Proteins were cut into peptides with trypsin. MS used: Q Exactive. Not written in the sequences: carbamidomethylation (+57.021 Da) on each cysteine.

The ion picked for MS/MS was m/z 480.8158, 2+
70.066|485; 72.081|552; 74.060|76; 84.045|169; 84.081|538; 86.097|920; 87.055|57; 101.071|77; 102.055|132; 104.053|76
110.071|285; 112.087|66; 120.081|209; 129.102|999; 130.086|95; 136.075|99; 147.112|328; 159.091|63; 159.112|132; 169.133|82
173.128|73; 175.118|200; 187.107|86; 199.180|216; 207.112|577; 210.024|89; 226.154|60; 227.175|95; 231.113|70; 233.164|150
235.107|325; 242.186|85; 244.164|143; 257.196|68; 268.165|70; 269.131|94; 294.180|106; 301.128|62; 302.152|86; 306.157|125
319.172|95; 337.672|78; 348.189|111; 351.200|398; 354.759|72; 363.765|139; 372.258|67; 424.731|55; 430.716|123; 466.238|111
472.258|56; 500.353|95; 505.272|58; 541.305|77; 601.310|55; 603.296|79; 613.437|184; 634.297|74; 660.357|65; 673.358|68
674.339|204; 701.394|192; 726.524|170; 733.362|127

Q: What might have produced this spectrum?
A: SFILKKPK (firm, 99%)

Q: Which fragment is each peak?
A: imm P 70.066, imm K-NH3 84.081, imm L/I 86.097, imm F 120.081, y1-H2O 129.102, y1-NH3 130.086, y1 147.112, a2 207.112, y2-H2O 226.154, b2 235.107, y2 244.164, b3 348.189, y6^2+ 363.765, y3 372.258, y4 500.353, y5 613.437, y6 726.524

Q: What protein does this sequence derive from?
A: Zinc finger CCCH domain-containing protein 14 (ZC3H14, Q6PJT7, Homo sapiens), residues 466 to 473; number of other genes with the same peptide: 1.